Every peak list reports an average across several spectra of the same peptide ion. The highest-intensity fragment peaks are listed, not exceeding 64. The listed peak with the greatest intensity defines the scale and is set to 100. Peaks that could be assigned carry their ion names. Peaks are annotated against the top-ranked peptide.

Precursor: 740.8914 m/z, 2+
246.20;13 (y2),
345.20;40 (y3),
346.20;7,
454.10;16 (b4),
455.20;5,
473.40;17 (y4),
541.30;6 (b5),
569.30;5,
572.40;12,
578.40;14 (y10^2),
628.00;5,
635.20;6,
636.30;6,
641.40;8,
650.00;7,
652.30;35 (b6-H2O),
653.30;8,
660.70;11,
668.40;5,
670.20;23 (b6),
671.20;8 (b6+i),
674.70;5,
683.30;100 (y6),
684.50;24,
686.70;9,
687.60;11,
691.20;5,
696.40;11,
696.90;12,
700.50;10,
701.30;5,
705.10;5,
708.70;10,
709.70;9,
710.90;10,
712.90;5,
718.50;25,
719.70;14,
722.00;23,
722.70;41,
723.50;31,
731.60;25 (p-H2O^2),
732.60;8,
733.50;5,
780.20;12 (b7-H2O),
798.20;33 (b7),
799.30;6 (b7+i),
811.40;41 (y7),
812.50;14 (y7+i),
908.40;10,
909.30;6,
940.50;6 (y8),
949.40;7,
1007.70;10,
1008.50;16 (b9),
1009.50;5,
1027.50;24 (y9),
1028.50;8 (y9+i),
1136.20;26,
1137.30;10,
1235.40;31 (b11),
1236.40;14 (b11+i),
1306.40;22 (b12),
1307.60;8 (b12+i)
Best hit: Q(pyro)TLQSEQPLQVAR
Probability correct: 99%
Modified residues: cyclisation to pyroglutamate on Q1
Chemical formula: C63H105N19O22
Bond coverage: 9 of 12
From protein: 26S proteasome regulatory subunit 7 (Psmc2, Q63347)
Protein positions: 85-97
Residues whose order the peaks leave open: Q1-L3, P8-L9

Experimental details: The sample under study is from Rattus norvegicus. Note that fragmentation was by CID. Fragment tolerance: 0.5 m/z.